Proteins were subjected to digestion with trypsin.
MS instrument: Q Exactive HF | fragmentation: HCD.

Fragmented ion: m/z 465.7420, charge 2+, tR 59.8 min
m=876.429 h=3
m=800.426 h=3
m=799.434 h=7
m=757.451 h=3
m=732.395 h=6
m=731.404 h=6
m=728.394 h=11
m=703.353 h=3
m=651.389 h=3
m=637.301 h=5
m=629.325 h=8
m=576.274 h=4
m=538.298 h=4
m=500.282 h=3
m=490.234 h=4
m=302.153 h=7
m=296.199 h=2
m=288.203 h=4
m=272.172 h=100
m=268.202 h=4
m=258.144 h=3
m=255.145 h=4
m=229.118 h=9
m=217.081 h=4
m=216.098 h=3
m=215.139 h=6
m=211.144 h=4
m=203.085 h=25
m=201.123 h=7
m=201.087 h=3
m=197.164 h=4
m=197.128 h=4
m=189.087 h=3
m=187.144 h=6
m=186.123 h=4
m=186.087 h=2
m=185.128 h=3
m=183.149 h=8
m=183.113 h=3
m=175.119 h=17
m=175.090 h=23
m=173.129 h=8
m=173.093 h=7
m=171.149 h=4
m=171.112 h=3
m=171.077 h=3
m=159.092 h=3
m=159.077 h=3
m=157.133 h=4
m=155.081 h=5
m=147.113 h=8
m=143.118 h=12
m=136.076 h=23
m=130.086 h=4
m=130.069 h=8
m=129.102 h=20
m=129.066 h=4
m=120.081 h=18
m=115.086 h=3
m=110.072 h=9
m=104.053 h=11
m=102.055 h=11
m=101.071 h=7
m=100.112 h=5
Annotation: 175.119 = y1, 272.172 = y2, 500.282 = y4, 629.325 = y5, 728.394 = y6, 799.434 = y7, 203.085 = b2, 302.153 = b3, 255.145 = y2-NH3, 175.090 = a2, 143.118 = int AV-CO, 171.112 = int AV, 201.123 = int VE-CO, 229.118 = int VE, 102.055 = E immonium, 104.053 = M immonium
Call: MAVEIDPR
Confidence in the match: very likely, 90%
Formula: C39H67N11O13S; Intensity explained: 50%